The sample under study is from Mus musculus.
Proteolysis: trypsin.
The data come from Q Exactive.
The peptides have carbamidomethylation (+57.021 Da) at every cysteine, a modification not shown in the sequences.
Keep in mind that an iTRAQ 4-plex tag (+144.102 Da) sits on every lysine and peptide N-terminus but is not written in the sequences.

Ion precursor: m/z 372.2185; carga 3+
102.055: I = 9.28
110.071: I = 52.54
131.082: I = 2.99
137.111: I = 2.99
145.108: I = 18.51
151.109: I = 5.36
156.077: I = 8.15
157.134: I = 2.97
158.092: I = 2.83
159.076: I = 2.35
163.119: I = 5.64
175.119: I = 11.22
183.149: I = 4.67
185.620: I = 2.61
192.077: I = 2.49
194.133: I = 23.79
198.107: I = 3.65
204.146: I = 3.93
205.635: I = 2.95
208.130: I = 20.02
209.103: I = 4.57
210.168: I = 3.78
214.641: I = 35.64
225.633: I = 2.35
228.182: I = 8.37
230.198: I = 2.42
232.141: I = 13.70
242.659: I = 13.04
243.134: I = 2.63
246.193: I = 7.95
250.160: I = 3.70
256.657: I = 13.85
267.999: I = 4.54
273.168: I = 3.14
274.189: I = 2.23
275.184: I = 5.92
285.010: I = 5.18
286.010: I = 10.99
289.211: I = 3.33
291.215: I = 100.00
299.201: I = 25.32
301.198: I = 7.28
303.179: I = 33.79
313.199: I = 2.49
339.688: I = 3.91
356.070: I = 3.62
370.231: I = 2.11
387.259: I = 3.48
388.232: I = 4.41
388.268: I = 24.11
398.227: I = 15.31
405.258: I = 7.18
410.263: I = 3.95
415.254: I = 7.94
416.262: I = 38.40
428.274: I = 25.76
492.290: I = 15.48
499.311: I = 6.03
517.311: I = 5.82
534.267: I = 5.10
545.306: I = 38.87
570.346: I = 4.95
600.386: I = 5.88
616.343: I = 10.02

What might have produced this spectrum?
SALEAAHK
ID confidence: 99%

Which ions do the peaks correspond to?
291.215: y(1)
110.071: H immonium
545.306: b(4)
416.262: b(3)
214.641: y(2)(2+)
303.179: b(2)
428.274: y(2)
388.268: a(3)
145.108: intact tag
398.227: y(6)-17(2+)
232.141: b(1)
616.343: b(5)
102.055: E immonium
499.311: y(3)
275.184: a(2)
517.311: a(4)
570.346: y(4)
209.103: internal AH
410.263: y(2)-18
204.146: a(1)
250.160: y(3)(2+)
243.134: internal LE
274.189: y(1)-17

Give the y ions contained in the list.
y1, y2, y3 and y4.

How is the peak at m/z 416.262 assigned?
The m/z 416.262 peak is b(3), meaning the first 3 residues (SAL), charge 1+.